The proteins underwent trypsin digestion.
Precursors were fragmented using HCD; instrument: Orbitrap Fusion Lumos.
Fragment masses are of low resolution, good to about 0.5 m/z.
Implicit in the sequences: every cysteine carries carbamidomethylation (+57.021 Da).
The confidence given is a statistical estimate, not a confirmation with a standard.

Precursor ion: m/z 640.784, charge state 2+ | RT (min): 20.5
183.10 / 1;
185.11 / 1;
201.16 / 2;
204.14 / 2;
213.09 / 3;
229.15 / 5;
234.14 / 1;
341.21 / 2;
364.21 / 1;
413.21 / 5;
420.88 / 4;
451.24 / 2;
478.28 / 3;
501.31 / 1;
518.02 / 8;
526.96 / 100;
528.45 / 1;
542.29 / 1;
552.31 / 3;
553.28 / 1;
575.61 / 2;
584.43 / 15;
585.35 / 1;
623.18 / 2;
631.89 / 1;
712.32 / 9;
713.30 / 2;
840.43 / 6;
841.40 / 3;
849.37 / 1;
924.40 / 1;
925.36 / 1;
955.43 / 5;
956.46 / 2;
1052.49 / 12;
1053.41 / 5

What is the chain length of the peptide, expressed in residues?
11 residues in total.

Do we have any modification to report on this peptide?
Modifications to report: none.

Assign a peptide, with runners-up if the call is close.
{"IDPDKCTSCGK": 0.99}

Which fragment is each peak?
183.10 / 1 ?;
185.11 / 1 ?;
201.16 / 2 a2;
204.14 / 2 y2;
213.09 / 3 ?;
229.15 / 5 b2;
234.14 / 1 ?;
341.21 / 2 ?;
364.21 / 1 y3;
413.21 / 5 a4;
420.88 / 4 y7^2+;
451.24 / 2 y4;
478.28 / 3 y8^2+;
501.31 / 1 ?;
518.02 / 8 y9-H2O^2+;
526.96 / 100 y9^2+;
528.45 / 1 ?;
542.29 / 1 ?;
552.31 / 3 ?;
553.28 / 1 ?;
575.61 / 2 ?;
584.43 / 15 y10^2+;
585.35 / 1 ?;
623.18 / 2 ?;
631.89 / 1 ?;
712.32 / 9 y6;
713.30 / 2 y6 M+1;
840.43 / 6 y7;
841.40 / 3 y7 M+1;
849.37 / 1 ?;
924.40 / 1 ?;
925.36 / 1 ?;
955.43 / 5 y8;
956.46 / 2 y8 M+1;
1052.49 / 12 y9;
1053.41 / 5 y9 M+1